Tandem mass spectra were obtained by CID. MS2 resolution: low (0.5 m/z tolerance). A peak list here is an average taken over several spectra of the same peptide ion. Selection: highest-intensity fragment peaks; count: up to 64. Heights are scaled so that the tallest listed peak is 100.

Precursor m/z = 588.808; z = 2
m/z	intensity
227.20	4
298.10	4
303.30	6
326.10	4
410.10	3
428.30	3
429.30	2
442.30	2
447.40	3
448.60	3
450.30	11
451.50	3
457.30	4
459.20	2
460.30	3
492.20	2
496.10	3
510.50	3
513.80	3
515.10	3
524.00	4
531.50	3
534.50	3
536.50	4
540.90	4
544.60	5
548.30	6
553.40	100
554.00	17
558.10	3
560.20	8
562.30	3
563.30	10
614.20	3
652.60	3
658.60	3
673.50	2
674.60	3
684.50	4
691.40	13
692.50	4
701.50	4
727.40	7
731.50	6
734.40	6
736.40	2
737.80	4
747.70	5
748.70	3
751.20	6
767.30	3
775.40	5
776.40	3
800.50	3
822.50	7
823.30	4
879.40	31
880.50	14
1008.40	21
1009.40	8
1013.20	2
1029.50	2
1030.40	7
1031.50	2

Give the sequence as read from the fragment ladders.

For the precursor at m/z 588.808 in charge state 2+, the neutral mass is 1175.601 Da.

Series: y; read from: C-terminus; start: water plus a proton (19.018):
y(n) 303.30: +284.28 = a gap that fits F + H, or H + M(+15.99), or K/Q + R (order open)
y(n) 450.30: +147.00 = F
y(n) 563.30: +113.00 = L/I
y(n) 691.40: +128.10 = K/Q
y(n) 822.50: +131.10 = M
y(n) 879.40: +56.90 = G
y(n) 1008.40: +129.00 = E
Gap between the last y ion and the whole peptide (MH+): 168.21 = a gap that fits A + P (order open)

b ladder from the N-terminus, baseline proton = 1.007:
b(n) 298.10: +297.09 = an unread stretch
b(n) 614.20: +316.10 = an unread stretch
b(n) 727.40: +113.20 = L/I
b(n) 1030.40: +303.00 = a gap that fits F + R, or M(+15.99) + R (order open)
End of the b ladder to MH+ - H2O: 128.20 = K/Q

Joining the ladders at b 1030.40 and y 303.30: 156.08 = a gap that fits R, or G + V (order open)

Result: (168.21 Da)EGM(K/Q)LF(156.08 Da)(K/Q), incomplete where a mass is shown. L = Leu or Ile.

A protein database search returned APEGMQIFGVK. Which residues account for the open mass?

Gap 168.21 -> AP (168.090)
Gap 156.08 -> GV (156.090)
Whole peptide: calculated 1175.601 Da, measured 1175.601.

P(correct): 99%
Ions assigned:
303.30	y3
450.30	y4
563.30	y5
691.40	y6
822.50	y7
879.40	y8
1008.40	y9
553.40	y10++
298.10	b3
614.20	b6
727.40	b7
1030.40	b10
692.50	y6 13C
880.50	y8 13C
1009.40	y9 13C
1031.50	b10 13C